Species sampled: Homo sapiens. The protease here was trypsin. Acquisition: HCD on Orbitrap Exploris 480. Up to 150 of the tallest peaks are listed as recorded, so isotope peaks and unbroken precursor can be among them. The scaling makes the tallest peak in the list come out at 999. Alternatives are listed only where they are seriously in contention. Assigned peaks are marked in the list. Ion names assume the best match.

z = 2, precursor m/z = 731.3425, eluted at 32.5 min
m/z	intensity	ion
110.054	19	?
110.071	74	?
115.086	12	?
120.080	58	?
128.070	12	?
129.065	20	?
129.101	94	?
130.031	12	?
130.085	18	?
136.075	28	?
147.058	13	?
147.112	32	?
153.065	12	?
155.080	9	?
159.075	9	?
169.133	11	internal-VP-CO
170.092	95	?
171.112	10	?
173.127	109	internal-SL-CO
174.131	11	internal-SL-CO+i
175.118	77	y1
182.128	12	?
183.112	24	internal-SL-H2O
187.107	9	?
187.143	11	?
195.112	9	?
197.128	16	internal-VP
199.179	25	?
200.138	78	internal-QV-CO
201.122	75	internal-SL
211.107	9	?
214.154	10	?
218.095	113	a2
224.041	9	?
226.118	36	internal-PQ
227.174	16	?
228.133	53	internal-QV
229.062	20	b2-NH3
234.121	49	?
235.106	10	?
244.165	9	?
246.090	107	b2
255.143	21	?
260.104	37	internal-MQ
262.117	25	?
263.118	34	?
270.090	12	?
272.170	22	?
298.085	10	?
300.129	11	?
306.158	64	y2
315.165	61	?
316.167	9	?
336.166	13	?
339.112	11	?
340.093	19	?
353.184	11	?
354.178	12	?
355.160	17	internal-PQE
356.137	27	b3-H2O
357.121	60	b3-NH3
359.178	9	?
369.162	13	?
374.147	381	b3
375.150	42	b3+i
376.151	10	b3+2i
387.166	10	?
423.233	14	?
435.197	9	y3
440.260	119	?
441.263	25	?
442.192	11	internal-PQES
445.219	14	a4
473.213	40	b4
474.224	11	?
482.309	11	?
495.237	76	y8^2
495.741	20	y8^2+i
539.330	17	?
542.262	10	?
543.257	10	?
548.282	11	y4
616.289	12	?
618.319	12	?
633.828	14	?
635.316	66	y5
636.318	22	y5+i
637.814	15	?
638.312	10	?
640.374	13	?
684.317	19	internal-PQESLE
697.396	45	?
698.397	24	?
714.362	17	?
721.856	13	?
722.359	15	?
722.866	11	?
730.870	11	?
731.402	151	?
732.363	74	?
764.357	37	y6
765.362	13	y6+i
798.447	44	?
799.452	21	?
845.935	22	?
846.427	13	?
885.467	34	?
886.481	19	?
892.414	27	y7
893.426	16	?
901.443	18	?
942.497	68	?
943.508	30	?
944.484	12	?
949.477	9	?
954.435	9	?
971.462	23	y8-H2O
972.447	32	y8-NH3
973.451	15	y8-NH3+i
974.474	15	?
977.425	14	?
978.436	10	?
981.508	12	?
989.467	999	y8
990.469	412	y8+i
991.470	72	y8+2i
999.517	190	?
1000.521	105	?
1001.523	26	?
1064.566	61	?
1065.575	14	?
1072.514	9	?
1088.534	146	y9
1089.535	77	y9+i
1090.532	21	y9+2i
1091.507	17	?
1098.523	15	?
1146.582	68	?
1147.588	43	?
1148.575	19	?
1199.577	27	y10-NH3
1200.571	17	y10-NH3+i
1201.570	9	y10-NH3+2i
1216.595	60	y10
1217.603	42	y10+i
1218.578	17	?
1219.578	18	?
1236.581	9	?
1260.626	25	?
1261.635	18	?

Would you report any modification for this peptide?
No reportable modification.

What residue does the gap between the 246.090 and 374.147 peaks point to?
The gap comes to 128.057. The residue that fits is glutamine (Q), residue mass 128.059.

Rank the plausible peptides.
1. NMQVPQESLEMR - high

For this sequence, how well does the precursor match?
The deviation from the calculated m/z of 731.3449 is -3.2 ppm.

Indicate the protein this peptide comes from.
Protein Jade-3 (JADE3, Q92613), residues 578 to 589.

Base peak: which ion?
That's y8 at m/z 989.467, in other words the last 8 residues (PQESLEMR), charge 1+.